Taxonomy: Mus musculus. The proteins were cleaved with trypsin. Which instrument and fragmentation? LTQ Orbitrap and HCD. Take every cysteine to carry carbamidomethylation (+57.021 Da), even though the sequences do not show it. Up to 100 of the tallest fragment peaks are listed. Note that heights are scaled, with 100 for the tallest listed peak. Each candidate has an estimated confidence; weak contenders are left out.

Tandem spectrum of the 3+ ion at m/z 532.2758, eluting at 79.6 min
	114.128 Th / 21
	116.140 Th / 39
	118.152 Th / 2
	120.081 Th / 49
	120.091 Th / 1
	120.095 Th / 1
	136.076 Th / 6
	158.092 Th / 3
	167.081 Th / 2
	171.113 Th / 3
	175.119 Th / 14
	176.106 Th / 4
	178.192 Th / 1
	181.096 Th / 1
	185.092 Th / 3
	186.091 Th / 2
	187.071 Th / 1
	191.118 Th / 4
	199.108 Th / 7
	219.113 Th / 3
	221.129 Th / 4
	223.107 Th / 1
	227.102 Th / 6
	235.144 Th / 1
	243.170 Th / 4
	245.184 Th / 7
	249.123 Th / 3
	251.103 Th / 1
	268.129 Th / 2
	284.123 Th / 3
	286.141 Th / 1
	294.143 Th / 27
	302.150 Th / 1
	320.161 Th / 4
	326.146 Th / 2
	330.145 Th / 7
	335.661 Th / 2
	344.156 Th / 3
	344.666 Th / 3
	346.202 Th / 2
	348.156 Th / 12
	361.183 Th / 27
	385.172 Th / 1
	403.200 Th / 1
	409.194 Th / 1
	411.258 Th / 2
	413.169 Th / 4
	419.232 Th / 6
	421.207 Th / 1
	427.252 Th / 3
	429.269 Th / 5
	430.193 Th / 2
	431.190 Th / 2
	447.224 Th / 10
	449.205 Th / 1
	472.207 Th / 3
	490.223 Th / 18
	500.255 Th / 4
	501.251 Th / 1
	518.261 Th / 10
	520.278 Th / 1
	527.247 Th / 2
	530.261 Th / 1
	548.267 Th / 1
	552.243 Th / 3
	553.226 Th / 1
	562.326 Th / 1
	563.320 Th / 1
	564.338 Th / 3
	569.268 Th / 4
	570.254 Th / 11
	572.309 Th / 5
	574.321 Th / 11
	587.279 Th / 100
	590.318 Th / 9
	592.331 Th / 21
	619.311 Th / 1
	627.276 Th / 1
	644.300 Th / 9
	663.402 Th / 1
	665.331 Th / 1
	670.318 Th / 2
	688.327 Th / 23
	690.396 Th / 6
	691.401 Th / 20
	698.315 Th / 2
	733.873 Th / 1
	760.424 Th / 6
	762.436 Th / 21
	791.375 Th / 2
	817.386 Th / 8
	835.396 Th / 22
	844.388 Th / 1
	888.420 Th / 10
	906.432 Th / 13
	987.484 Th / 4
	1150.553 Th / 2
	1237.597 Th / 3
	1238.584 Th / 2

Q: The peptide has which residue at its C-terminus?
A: Arginine (R).

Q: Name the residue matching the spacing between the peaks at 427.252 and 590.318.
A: The step is 163.066; tyrosine (Y) has residue mass 163.063 and matches it.

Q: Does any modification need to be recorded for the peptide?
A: Yes, the peptide bears dimethylation on the N-terminus.

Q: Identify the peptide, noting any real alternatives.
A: [+28.0313]-ITPSYVAFTPEGER (90%)

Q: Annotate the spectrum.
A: a1 (114.128); imm F (120.081); imm Y (136.076); y1-NH3 (158.092); int. PS-H2O (167.081); int. VA (171.113); y1 (175.119); y3²⁺ (181.096); int. PS (185.092); int. EG (187.071); int. AF-CO (191.118); int. TP (199.108); int. AF (219.113); int. FT-CO (221.129); int. SY-CO (223.107); int. PE (227.102); b2 (243.170); int. FT (249.123); int. SY (251.103); int. TPS-H2O (268.129); int. PEG (284.123); int. TPS (286.141); y5²⁺ (294.143); int. AFT-H2O (302.150); int. AFT (320.161); int. PSY-H2O (330.145); y6-H2O²⁺ (335.661); y3-NH3 (344.156); y6²⁺ (344.666); int. PSY (348.156); y3 (361.183); int. TPEG (385.172); y7-H2O²⁺ (409.194); int. PEGE (413.169); int. VAFT (419.232); int. SYVA (421.207); b4 (427.252); int. PSYV (447.224); int. TPSY (449.205); y4 (490.223); int. PSYVA (518.261); a5 (562.326); y5-H2O (569.268); y5-NH3 (570.254); b5-H2O (572.309); y5 (587.279); b5 (590.318); int. PSYVAF (665.331); y6-H2O (670.318); y6 (688.327); b7 (760.424); y7-H2O (817.386); y7 (835.396); y8-H2O (888.420); y8 (906.432); y9-H2O (987.484); y10-H2O (1150.553); y11-H2O (1237.597)

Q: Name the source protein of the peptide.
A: Endoplasmic reticulum chaperone BiP (Hspa5, P20029), residues 62 to 75.

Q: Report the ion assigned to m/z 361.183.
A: What appears at m/z 361.183 is y3, namely the last 3 residues (GER), charge 1+.